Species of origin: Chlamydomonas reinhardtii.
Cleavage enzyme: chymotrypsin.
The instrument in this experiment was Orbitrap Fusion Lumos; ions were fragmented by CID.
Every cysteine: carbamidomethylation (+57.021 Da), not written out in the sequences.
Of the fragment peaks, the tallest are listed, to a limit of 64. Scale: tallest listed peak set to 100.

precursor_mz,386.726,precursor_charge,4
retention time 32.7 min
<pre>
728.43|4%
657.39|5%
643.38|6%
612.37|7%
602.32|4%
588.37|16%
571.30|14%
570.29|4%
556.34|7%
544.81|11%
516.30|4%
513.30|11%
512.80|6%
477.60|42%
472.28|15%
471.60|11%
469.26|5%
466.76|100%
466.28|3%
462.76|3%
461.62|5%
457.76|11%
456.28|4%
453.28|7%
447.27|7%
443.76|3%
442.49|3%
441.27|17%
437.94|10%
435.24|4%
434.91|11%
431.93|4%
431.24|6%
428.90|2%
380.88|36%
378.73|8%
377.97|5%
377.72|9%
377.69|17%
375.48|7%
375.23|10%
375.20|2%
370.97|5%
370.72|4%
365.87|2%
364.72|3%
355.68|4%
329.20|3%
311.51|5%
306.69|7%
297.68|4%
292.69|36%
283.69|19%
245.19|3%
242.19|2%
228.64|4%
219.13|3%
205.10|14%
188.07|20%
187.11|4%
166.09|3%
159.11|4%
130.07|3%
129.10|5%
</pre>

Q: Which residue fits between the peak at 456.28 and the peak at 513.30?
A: Gap of 57.02 observed, consistent with residue mass 57.02 for glycine (G).

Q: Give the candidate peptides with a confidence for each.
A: LKVDGVATKKEVAW, 0.99

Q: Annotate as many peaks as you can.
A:
- y(8)++, 466.76
- y(13)+++, 477.60
- y(1), 205.10
- y(8)-H2O++, 457.76
- b(5), 513.30
- y(10)++, 544.81
- y(12)+++, 434.91
- b(6), 612.37
- b(13)+++, 447.27
- b(6)++, 306.69
- y(7)++, 431.24
- y(8)+++, 311.51
- b(4), 456.28
- b(6)-H2O++, 297.68
- b(4)++, 228.64
- y(11)++, 602.32
- y(9)++, 516.30
- y(3), 375.20
- b(2), 242.19

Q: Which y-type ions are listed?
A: y1, y3, y7, y8, y9, y10, y11, y12 and y13.

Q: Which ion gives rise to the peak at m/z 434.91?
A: m/z 434.91 is identified as y(12)+++, representing the last 12 residues (VDGVATKKEVAW), charge 3+.

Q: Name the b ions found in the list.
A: b2, b4, b5, b6 and b13.